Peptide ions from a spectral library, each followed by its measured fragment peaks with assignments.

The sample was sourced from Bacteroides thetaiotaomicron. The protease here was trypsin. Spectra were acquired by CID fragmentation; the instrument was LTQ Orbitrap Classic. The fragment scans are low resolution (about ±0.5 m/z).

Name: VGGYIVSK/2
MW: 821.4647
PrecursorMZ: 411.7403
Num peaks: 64
129.10 27
147.06 23 y1
157.12 179 b2
214.17 35 b3
216.28 17
234.24 83 y2
244.24 42
315.24 24 y3-H2O
316.90 21
320.55 13
333.41 95 y3
334.49 21
338.50 13
348.13 37
349.20 74
350.87 211
352.03 14
366.68 61
368.40 16
369.19 23
375.39 20
375.99 46
377.22 38 b4
379.25 14
380.97 19
381.91 16
382.91 27
389.48 19
391.22 17
391.89 26
393.35 74
394.40 95
395.58 13
399.55 243
400.54 16
402.18 159
403.04 444 p-H2O²⁺
403.96 27
405.06 204
405.77 20
432.39 32
446.44 128 y4
459.67 30
486.00 16
490.37 77 b5
508.29 23
508.90 27
519.35 42
520.29 18
524.05 102
530.43 27
559.27 27
561.38 22 a6
564.51 18
565.34 17
582.33 15
589.36 73 b6
607.75 90
609.43 118 y5
658.42 24 b7-H2O
666.44 783 y6
667.52 32 y6 iso1
723.45 999 y7
724.47 58 y7 iso1
Posterior probability: 99%

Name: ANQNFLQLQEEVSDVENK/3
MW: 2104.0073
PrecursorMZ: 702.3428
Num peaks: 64
261.27 82 y2
372.29 104 y3-H2O
390.23 217 y3
483.38 60
489.31 115 y4
499.08 58
558.39 91
575.29 552 b5
576.36 65 b5 iso1
580.19 73
585.39 63
587.29 60 y5-NH3
588.97 170 y10²⁺
593.83 132 b10²⁺
604.33 410 y5
612.50 56
628.34 99
636.76 81
645.50 330 y11²⁺
649.83 73
658.34 270 b11²⁺
659.22 93
671.39 144 b6-NH3
673.41 95 y6-H2O
674.42 156 y6-NH3
675.33 60 y6-NH3 iso1
680.36 59
684.41 148
685.51 98
686.48 62
688.40 541 b6
689.63 146
690.68 266
691.42 999 y6
692.48 155 y6 iso1
693.26 168
695.82 74
707.93 101 b12²⁺
741.45 92
742.50 126 b13-H2O²⁺
751.54 577 b13²⁺
757.22 161
765.97 460 y13²⁺
766.62 159
790.59 209
799.43 165 b7-NH3
803.53 59
809.08 171 b14²⁺
816.39 329 b7
817.41 73 b7 iso1
839.56 84 y14²⁺
844.50 58
849.81 59
858.33 498 b15²⁺
858.95 215
913.86 83
919.46 163 y8
923.07 333 b16²⁺
929.49 154 b8
930.44 61 b8 iso1
980.10 146 b17²⁺
1048.58 172 y9
1057.50 125 b9
1315.61 75 b11
Posterior probability: 99%

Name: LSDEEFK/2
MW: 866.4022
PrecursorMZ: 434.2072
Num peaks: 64
129.09 25
147.17 35 y1
173.14 103 a2
175.06 27
201.16 151 b2
221.02 30
226.11 26
232.26 37
235.18 31
244.21 39
288.22 206 a3
294.24 192 y2
297.46 30
298.24 27
316.22 30 b3
323.23 87
331.94 71
333.33 24
349.29 100
369.44 25
374.35 31
375.62 30
377.80 31
396.31 62
397.62 24
399.25 33
401.90 31
403.51 50
410.93 42
413.05 28
415.46 159
416.45 208
417.45 51
418.57 38
421.74 98
422.98 200
424.56 568
425.26 712 p-H2O²⁺
426.24 41
427.52 41
445.20 27 b4
446.47 28
498.79 119
507.35 239
525.37 62
532.29 130
533.29 39
543.56 33
552.39 83 y4
556.26 51 b5-H2O
560.34 29
574.34 74 b5
603.24 32
621.41 28
622.38 114
624.39 28
639.40 43
645.50 31
667.43 999 y5
719.52 24
721.45 42 b6
736.46 32 y6-H2O
754.54 617 y6
764.44 105
Posterior probability: 99%